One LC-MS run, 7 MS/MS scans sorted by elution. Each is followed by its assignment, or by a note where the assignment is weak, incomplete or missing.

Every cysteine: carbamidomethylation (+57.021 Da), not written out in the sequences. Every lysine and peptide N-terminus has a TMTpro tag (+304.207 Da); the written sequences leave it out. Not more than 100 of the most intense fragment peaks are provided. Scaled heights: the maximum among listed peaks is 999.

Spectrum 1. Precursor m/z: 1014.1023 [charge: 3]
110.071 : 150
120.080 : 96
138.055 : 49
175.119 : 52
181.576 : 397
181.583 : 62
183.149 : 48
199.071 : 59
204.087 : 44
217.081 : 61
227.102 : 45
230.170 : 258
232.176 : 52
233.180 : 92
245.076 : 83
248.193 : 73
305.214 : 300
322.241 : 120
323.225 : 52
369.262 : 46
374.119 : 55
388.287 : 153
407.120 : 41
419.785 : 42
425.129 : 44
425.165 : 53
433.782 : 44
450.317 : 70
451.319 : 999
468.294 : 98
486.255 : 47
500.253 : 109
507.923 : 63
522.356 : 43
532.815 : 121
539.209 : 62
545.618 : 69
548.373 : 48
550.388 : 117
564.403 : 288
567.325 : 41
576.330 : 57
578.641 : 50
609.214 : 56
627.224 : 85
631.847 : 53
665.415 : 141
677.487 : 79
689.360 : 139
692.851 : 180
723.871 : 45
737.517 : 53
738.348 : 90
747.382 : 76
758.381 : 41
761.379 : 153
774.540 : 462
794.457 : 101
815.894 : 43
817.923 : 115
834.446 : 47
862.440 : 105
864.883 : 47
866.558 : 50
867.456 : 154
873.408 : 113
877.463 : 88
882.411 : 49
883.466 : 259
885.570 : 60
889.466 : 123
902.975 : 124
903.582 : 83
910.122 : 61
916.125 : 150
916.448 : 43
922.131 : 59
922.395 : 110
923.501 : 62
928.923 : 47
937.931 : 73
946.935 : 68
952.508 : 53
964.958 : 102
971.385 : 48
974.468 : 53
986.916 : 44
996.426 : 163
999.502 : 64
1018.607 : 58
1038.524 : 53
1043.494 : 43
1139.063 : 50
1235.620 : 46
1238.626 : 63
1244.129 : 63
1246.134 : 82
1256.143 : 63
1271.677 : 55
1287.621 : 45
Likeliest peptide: KES[+79.9663]ES[+79.9663]EDS[+79.9663]S[+79.9663]DDEPLIK, 98%
Molecular formula: C97[13C]21H197N21[15N]6O56P4
Cleavages seen: 9 of 15
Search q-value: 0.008
Observed mass: 3039.285 Da
Peak identities:
305.21	cleaved tag
369.26	b_1^2
433.78	b_2^2
451.32	y_1
468.29	b_3-H3PO4^2
532.82	b_4-H3PO4^2
564.40	y_2
567.33	y_7^2
677.49	y_3
737.52	b_1
738.35	b_7-H3PO4^2
774.54	y_4
866.56	b_2
885.57	y_5-H2O
903.58	y_5
1018.61	y_6

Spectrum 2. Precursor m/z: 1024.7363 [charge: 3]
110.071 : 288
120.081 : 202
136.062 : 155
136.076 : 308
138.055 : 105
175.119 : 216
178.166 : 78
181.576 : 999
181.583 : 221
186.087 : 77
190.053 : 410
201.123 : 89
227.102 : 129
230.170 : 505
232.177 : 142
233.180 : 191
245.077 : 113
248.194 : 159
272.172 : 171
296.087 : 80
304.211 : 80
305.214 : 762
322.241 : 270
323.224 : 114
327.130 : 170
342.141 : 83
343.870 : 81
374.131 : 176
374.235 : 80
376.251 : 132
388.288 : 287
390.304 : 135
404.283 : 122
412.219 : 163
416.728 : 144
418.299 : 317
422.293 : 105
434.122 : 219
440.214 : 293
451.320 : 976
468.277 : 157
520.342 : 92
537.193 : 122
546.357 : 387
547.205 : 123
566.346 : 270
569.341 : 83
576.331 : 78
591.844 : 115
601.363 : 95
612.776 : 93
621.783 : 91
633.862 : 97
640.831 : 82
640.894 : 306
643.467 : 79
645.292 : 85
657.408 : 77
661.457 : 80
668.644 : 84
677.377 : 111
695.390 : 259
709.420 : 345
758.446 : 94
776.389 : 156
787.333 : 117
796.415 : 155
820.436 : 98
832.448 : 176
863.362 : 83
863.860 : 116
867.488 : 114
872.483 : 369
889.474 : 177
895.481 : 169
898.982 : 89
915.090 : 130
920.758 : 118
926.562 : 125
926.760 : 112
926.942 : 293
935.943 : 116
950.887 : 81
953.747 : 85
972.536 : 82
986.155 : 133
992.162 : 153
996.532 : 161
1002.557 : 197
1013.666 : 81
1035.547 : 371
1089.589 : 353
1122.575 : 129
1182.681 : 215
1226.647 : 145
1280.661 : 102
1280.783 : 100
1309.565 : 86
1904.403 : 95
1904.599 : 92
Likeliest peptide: LQYYYST[+79.9663]S[+79.9663]EDEDS[+79.9663]DHEDK, 60%; else LQYYYS[+79.9663]T[+79.9663]S[+79.9663]EDEDSDHEDK, 15%; else LQYYYS[+79.9663]TS[+79.9663]EDEDS[+79.9663]DHEDK, 5%
The site of the modification is ambiguous.
Observed mass: 3071.187 Da
Peak identities for the leading candidate:
110.07	H immonium
136.08	Y immonium
305.21	cleaved tag
390.30	a_1
416.73	y_4^2
418.30	b_1
451.32	y_1
546.36	b_2
566.35	y_2
677.38	y_3-H2O
695.39	y_3
709.42	b_3
832.45	y_4
872.48	b_4
1035.55	b_5
1122.58	b_6

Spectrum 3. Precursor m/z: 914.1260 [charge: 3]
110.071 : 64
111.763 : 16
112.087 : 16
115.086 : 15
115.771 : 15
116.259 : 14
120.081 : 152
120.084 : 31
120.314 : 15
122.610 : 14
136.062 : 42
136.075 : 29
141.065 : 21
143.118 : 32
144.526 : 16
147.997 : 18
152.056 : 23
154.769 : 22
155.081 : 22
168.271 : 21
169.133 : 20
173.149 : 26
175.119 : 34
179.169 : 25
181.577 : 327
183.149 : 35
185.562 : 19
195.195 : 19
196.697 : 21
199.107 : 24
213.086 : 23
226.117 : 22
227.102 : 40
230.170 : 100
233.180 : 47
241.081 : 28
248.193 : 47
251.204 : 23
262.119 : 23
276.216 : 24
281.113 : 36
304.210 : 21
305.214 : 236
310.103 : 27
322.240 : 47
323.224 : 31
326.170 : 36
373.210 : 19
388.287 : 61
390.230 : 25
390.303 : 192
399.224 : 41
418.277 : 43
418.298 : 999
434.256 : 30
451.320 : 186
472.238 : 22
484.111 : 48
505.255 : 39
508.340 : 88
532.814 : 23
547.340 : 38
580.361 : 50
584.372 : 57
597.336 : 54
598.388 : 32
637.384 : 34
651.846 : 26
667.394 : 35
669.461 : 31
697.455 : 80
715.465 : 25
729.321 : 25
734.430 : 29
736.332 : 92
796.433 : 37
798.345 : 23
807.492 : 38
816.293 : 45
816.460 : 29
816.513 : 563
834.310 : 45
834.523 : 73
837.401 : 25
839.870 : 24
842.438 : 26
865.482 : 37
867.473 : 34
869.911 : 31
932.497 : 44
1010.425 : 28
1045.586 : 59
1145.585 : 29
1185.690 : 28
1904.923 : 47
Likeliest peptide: ELQQELQEY[+79.9663]EVVAESEK at M+1, 90%
Molecular formula: C104[13C]14H190N23[15N]4O44P
Cleavages seen: 9 of 16
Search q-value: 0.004
Observed mass: 2739.356 Da (M+1 peak)
Peak identities:
136.08	Y immonium
305.21	cleaved tag
434.26	b_1
451.32	y_1
547.34	b_2
580.36	y_2
667.39	y_3
796.43	y_4
867.47	y_5
932.50	b_5
1045.59	b_6

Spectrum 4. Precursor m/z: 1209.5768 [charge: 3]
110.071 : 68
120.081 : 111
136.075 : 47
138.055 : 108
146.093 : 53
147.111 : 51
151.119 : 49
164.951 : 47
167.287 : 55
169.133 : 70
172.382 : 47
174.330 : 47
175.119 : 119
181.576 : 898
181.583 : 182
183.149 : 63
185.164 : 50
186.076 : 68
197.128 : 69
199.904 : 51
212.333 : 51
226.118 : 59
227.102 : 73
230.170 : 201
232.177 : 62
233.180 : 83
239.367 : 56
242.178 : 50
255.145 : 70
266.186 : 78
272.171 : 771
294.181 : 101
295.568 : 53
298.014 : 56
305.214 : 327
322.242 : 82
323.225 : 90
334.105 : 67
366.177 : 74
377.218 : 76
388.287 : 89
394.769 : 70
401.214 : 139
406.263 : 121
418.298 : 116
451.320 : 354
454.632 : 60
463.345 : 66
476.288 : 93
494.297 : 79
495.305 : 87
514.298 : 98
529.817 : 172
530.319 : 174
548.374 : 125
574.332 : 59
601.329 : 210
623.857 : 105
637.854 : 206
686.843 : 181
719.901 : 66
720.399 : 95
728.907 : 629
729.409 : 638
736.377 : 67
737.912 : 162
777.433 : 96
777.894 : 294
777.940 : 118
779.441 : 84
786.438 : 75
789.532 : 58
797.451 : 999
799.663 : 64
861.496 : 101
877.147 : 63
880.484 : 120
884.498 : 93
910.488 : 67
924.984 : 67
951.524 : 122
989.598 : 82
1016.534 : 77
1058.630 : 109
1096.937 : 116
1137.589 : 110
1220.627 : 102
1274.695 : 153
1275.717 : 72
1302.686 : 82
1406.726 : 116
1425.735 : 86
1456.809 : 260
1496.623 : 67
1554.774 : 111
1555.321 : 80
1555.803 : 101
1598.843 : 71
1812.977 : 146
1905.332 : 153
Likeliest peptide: TLLRSNS[+79.9663]SEVTPPVLS[+79.9663]VM[+15.9949]GEAT[+79.9663]PVSIEPR, 90%; else TLLRSNS[+79.9663]SEVT[+79.9663]PPVLSVM[+15.9949]GEAT[+79.9663]PVSIEPR, 5%
The site of the modification is ambiguous.
Molecular formula: C140[13C]7H252N37[15N]2O58P3S
Cleavages seen: 11 of 28
Observed mass: 3625.709 Da
Peak identities for the leading candidate:
175.12	y_1
255.15	y_2-NH3
272.17	y_2
294.18	int. PPV
305.21	cleaved tag
334.11	int. M[+15.9949]GE
394.77	b_4^2
401.21	y_3
406.26	b_1
495.31	b_6^2
514.30	y_4
529.82	b_7-H3PO4^2
530.32	b_7-H3PO4^2 13C
601.33	y_5
637.85	b_9-H3PO4^2
686.84	b_9^2
736.38	b_10^2
737.91	b_11-H3PO4^2
777.89	b_11-H2O^2
779.44	y_7-H2O
786.44	b_12-H3PO4^2
797.45	y_7
880.48	y_8-H3PO4
884.50	b_14-H3PO4^2
951.52	y_9-H3PO4
989.60	b_6
1058.63	b_7-H3PO4
1137.59	y_11-H3PO4
1274.70	b_9-H3PO4
1554.77	b_11-H2O

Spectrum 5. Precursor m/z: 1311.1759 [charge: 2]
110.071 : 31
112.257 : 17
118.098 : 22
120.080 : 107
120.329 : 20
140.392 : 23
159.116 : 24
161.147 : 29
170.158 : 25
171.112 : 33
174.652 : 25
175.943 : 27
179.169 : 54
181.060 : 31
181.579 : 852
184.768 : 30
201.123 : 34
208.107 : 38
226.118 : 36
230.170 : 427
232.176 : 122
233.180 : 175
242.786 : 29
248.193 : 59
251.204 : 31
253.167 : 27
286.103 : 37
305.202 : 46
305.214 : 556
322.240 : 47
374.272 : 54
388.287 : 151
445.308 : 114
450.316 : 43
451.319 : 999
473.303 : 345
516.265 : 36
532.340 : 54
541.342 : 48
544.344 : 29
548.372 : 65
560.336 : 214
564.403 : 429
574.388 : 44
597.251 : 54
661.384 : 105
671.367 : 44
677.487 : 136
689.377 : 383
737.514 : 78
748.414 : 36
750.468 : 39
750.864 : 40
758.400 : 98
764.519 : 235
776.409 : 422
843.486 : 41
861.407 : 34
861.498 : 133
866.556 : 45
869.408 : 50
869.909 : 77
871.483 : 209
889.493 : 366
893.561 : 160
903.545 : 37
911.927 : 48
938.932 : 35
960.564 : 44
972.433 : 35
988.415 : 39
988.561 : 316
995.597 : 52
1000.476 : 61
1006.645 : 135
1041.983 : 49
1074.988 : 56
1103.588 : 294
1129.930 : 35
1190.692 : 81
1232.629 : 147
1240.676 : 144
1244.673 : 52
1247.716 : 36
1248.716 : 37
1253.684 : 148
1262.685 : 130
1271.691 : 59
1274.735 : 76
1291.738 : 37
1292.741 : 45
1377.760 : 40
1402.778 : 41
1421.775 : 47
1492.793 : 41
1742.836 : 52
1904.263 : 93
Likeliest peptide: PASESLVDETS[+79.9663]DIESLLK, 85%; else PASESLVDET[+79.9663]SDIESLLK, 10%
The site of the modification is ambiguous.
Molecular formula: C98[13C]14H188N21[15N]4O43P
Cleavages seen: 14 of 17
Observed mass: 2620.337 Da
Peak identities for the leading candidate:
201.12	int. SL
305.21	cleaved tag
374.27	a_1
445.31	a_2
451.32	y_1
473.30	b_2
532.34	a_3
560.34	b_3
564.40	y_2
661.38	a_4
671.37	b_4-H2O
677.49	y_3
689.38	b_4
748.41	a_5
758.40	b_5-H2O
764.52	y_4
776.41	b_5
861.50	a_6
871.48	b_6-H2O
889.49	b_6
893.56	y_5
960.56	a_7
988.56	b_7
1006.65	y_6
1103.59	b_8
1190.69	y_8-H3PO4
1232.63	b_9
1291.74	y_9-H3PO4
1292.74	y_9-H3PO4 13C

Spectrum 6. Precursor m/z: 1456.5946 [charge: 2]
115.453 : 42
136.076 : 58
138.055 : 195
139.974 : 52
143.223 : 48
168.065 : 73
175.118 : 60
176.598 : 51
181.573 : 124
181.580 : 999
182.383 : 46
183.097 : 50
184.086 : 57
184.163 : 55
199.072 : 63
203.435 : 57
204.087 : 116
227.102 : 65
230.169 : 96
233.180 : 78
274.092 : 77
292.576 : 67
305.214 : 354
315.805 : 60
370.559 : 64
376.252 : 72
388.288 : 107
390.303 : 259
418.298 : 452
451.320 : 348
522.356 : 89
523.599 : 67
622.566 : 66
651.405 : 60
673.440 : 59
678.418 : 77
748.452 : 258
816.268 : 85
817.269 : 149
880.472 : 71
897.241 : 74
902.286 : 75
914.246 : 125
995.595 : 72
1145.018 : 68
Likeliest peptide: LPYSDGY[+79.9663]S[+79.9663]DASDDS[+79.9663]FPEAK, 25%; else LPYSDGY[+79.9663]S[+79.9663]DAS[+79.9663]DDSFPEAK, 25%; else LPYSDGYS[+79.9663]DAS[+79.9663]DDS[+79.9663]FPEAK, 15%; else LPYSDGY[+79.9663]SDAS[+79.9663]DDS[+79.9663]FPEAK, 15%
The site of the modification is ambiguous.
Observed mass: 2911.175 Da
Peak identities for the leading candidate:
136.08	Y immonium
305.21	cleaved tag
390.30	a_1
418.30	b_1
451.32	y_1
522.36	y_2
651.41	y_3
678.42	b_3
748.45	y_4
880.47	b_5

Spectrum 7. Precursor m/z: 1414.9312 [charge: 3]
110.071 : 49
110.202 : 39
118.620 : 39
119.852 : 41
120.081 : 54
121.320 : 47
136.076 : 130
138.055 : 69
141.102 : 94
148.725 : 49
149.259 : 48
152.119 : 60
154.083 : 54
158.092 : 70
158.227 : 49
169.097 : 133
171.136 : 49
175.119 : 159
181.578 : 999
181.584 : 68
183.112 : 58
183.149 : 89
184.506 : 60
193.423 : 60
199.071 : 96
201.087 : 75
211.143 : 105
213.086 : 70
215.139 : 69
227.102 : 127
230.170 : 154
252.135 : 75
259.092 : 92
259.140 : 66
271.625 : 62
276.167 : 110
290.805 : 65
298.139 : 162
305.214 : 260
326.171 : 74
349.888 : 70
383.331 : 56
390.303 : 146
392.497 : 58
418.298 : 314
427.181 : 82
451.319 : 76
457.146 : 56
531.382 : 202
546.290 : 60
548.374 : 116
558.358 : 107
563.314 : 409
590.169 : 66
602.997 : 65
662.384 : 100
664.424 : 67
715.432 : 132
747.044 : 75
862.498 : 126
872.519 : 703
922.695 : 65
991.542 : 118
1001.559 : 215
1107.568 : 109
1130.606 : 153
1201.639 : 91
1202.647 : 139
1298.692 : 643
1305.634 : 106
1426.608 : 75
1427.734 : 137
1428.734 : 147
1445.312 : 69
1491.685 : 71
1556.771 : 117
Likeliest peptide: LIS[+79.9663]DFEDT[+79.9663]DGEGGAYT[+79.9663]DNELEEPAEEPLVSSITR, 40%; else LIS[+79.9663]DFEDT[+79.9663]DGEGGAY[+79.9663]TDNELEEPAEEPLVSSITR, 35%; else LIS[+79.9663]DFEDTDGEGGAY[+79.9663]T[+79.9663]DNELEEPAEEPLVSSITR, 15%
The site of the modification is ambiguous.
Observed mass: 4241.772 Da
Peak identities for the leading candidate:
120.08	F immonium
136.08	Y immonium
141.10	int. PA-CO
158.09	y_1-NH3
169.10	int. PA
175.12	y_1
183.15	int. PL-CO
201.09	int. AE
211.14	int. PL
215.14	int. IT
227.10	int. EP
259.09	int. EE
259.14	y_2-NH3
276.17	y_2
298.14	int. EPA
305.21	cleaved tag
390.30	a_1
418.30	b_1
427.18	int. EEPA
531.38	b_2
546.29	y_5-NH3
563.31	y_5
662.38	y_6
715.43	b_4-H3PO4
862.50	b_5-H3PO4
872.52	y_8
991.54	b_6-H3PO4
1001.56	y_9
1130.61	y_10
1201.64	y_11
1298.69	y_12
1427.73	y_13
1428.73	y_13 13C
1556.77	y_14

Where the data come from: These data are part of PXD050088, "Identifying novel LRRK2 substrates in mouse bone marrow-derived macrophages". Origin (species): Mus musculus. Sample conditions: material: bone marrow-derived macrophages. Peptides were generated by digestion with trypsin. Mass spectrometer: Orbitrap Eclipse. Fragmentation method: HCD.